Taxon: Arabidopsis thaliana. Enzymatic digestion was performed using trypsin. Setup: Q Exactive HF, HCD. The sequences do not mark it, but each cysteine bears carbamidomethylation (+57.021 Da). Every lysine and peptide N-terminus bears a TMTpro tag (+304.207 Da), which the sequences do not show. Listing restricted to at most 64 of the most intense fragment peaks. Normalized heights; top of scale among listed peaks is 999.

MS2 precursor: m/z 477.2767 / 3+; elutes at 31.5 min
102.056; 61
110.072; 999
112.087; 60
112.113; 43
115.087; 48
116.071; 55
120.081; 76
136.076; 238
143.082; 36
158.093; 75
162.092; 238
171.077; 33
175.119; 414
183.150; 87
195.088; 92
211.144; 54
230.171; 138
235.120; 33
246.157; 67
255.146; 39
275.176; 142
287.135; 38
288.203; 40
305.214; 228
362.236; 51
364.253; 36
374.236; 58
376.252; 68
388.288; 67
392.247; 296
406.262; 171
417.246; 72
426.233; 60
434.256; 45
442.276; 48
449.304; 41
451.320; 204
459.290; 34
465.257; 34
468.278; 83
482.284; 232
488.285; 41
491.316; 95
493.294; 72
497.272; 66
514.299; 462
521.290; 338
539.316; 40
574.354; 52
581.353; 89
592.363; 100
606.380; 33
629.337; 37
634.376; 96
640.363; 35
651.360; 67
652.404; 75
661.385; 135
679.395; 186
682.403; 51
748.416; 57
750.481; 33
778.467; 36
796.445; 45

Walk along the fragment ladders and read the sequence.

The neutral mass is 1428.808 Da for the 3+ precursor at m/z 477.2767.

y-ion ladder, read starting at the C-terminus, from H2O plus a proton (19.018):
y1 175.119: +156.101 = R
y2 288.203: +113.084 = L/I
y4 482.284: +194.081 = a gap that fits G + H (order open)
y5 581.353: +99.069 = V
y6 682.403: +101.050 = T
y7 796.445: +114.042 = N
From the last y ion to the intact peptide (MH+): 633.37 = a stretch that the mass alone does not identify

b series, reading in from the N-terminus, initial value a proton (1.007):
b1 392.247: +391.240 = S with the terminal +304.21
b2 521.290: +129.043 = E
b3 634.376: +113.086 = L/I
b4 748.416: +114.040 = N

These steps get as far as SELNTV[194.081]LR, leaving the gaps open. L stands for leucine or isoleucine, which have the same mass.

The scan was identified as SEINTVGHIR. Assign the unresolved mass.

194.081 = GH (calculated 194.080)
Calculated mass 1428.801 Da; observed 1428.808 Da.

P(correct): 98%
Peak annotations: 102.056 is immonium E, 110.072 is immonium H, 112.087 is immonium R-NH3, 158.093 is y1-NH3, 175.119 is y1, 195.088 is int(GH), 288.203 is y2, 305.214 is cleaved tag, 364.253 is a1, 392.247 is b1, 465.257 is y4-NH3, 482.284 is y4, 493.294 is a2, 521.290 is b2, 581.353 is y5, 606.380 is a3, 634.376 is b3, 682.403 is y6, 748.416 is b4, 796.445 is y7
Probably mixed in: SVTSVHPLER/3 at m/z 476.94, with 417.246 is y3, 491.316 is b2, 514.299 is y4, 592.363 is b3, 651.360 is y5, 679.395 is b4, 778.467 is b5